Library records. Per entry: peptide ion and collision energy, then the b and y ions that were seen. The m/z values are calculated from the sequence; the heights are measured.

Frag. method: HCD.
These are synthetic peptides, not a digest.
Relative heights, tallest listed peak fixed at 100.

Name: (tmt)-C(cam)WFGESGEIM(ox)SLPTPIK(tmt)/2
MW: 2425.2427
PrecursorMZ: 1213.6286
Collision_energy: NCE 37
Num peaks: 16
376.2757 62 y1
390.2009 39 b1
489.3598 4 y2
576.2802 22 b2
586.4125 100 y3
687.4603 6 y4
723.3486 20 b3
780.3701 8 b4
784.5130 62 y5
897.5970 7 y6
909.4127 20 b5
984.6291 7 y7
996.4446 8 b6
1053.4662 3 b7
1182.5087 17 b8
1295.5928 12 b9

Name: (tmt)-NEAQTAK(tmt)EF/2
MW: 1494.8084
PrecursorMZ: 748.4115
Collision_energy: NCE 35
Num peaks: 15
344.2131 69 b1
362.2156 2 y4 2+
473.2557 100 b2
544.2928 60 b3
601.3507 55 b7 2+
652.3867 68 y3
665.8720 55 b8 2+
672.3514 66 b4
723.4238 39 y4
773.3991 37 b5
824.4716 42 y5
844.4362 31 b6
952.5301 22 y6
1023.5672 30 y7
1152.6099 15 y8

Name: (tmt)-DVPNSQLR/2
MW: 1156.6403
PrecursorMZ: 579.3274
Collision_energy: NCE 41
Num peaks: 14
175.1190 48 y1
288.2030 7 y2
345.1971 90 b1
357.6983 4 y6 2+
444.2656 79 b2
503.2936 6 y4
541.3184 1 b3
617.3365 3 y5
655.3613 28 b4
714.3893 60 y6
742.3933 20 b5
813.4577 100 y7
870.4518 18 b6
983.5359 8 b7

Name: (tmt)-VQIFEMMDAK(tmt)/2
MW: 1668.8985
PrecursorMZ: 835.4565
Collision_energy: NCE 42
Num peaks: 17
329.2386 68 b1
376.2757 28 y1
447.3128 72 y2
457.2972 100 b2
562.3398 14 y3
570.3813 30 b3
693.3802 10 y4
717.4497 17 b4
824.4208 11 y5
846.4922 28 b5
953.4634 6 y6
977.5328 8 b6
1100.5317 8 y7
1108.5732 2 b7
1213.6158 3 y8
1223.6002 8 b8
1341.6744 2 y9

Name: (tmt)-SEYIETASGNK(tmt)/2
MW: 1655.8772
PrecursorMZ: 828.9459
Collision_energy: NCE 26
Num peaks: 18
317.2022 29 b1
376.2757 100 y1
446.2448 58 b2
547.3401 42 y3
609.3082 52 b3
634.3721 48 y4
705.4092 27 y5
722.3922 48 b4
806.4570 77 y6
851.4348 90 b5
935.4995 90 y7
952.4825 25 b6
1023.5196 27 b7
1048.5836 44 y8
1110.5516 23 b8
1211.6470 62 y9
1281.6160 21 b10
1340.6896 27 y10

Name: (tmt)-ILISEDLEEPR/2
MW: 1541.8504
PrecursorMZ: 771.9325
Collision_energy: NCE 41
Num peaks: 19
175.1190 29 y1
272.1717 100 y2
343.2543 46 b1
401.2143 9 y3
456.3383 39 b2
530.2569 3 y4
569.4224 18 b3
643.3409 30 y5
656.4544 7 b4
758.3679 6 y6
785.4970 4 b5
887.4105 2 y7
900.5240 29 b6
974.4425 6 y8
1013.6080 4 b7
1087.5266 4 y9
1142.6506 4 b8
1200.6107 6 y10
1271.6932 1 b9

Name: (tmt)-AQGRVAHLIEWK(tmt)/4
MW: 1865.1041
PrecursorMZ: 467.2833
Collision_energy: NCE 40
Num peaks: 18
301.2073 3 b1
317.1891 4 b7 3+
321.6979 11 b4 2+
371.2321 5 b5 2+
376.2757 35 y1
406.7506 28 b6 2+
429.2659 2 b2
475.2801 100 b7 2+
486.2874 1 b3
531.8221 14 b8 2+
562.3550 27 y2
588.3641 2 b9 2+
642.3885 1 b4
652.8854 1 b10 2+
691.3976 21 y3
804.4817 3 y4
812.4940 8 b6
949.5529 4 b7

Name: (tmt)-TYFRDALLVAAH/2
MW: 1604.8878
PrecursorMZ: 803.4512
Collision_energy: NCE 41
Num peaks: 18
156.0768 100 y1
227.1139 17 y2
298.1510 8 y3
331.2179 5 b1
397.2194 2 y4
492.2610 5 b6 2+
494.2812 7 b2
548.8030 13 b7 2+
605.3451 24 b8 2+
654.8793 15 b9 2+
690.3979 8 b10 2+
797.4507 3 b4
912.4777 5 b5
983.5148 3 b6
1096.5989 5 b7
1209.6830 8 b8
1308.7513 5 b9
1379.7885 5 b10

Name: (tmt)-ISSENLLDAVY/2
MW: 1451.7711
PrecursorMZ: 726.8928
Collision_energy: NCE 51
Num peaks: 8
182.0812 4 y1
343.2543 22 b1
430.2863 19 b2
517.3184 24 b3
646.3609 64 b4
760.4039 100 b5
873.4879 8 b6
1101.5989 2 b8

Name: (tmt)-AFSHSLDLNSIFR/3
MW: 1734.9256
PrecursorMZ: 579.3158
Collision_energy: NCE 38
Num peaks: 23
175.1190 25 y1
301.2073 11 b1
322.1874 12 y2
336.6870 68 b4 2+
380.2030 67 b5 2+
435.2714 6 y3
436.7450 4 b6 2+
448.2757 30 b2
494.2585 65 b7 2+
522.3035 17 y4
535.3077 100 b3
550.8005 5 b8 2+
601.3198 2 y10 2+
607.8220 4 b9 2+
636.3464 33 y5
651.3380 3 b10 2+
672.3667 9 b4
749.4304 42 y6
759.3987 4 b5
864.4574 47 y7
977.5414 22 y8
987.5097 2 b7
1064.5735 22 y9

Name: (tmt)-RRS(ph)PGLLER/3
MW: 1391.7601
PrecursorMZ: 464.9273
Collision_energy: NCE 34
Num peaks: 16
175.1190 99 y1
193.6393 2 b1 2+
271.6898 41 b2 2+
304.1616 5 y2
342.7056 19 y6 2+
355.1890 3 b3 2+
386.2713 16 b1
403.7154 2 b4 2+
488.7682 18 b6 2+
504.2553 2 y8 2+
530.3297 13 y4
545.3102 11 b7 2+
587.3511 14 y5
609.8315 19 b8 2+
684.4039 100 y6
851.4023 1 y7

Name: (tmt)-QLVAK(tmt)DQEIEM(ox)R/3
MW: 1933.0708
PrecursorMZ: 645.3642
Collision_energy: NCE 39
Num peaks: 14
175.1190 76 y1
322.1544 26 y2
358.2288 100 b1
471.3128 59 b2
499.8418 21 b5 2+
557.3552 90 b6 2+
564.2810 3 y4
570.3813 38 b3
621.3845 24 b7 2+
641.4184 16 b4
685.9058 72 b8 2+
742.4479 21 b9 2+
806.9692 31 b10 2+
880.4869 3 b11 2+

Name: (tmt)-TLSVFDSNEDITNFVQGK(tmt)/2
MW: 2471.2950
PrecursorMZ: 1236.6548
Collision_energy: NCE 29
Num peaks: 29
331.2179 33 b1
376.2757 27 y1
433.2972 53 y2
444.3019 33 b2
531.3340 47 b3
561.3558 60 y3
630.4024 53 b4
660.4242 27 y4
777.4708 33 b5
807.4926 20 y5
892.4977 100 b6
921.5355 20 y6
979.5298 13 b7
1022.5832 33 y7
1093.5728 13 b8
1135.6672 40 y8
1222.6154 20 b9
1250.6942 20 y9
1337.6422 47 b10
1379.7368 13 y10
1450.7263 20 b11
1493.7798 7 y11
1551.7739 7 b12
1580.8118 53 y12
1665.8169 7 b13
1695.8387 13 y13
1812.8854 7 b14
1842.9071 20 y14
1911.9537 7 b15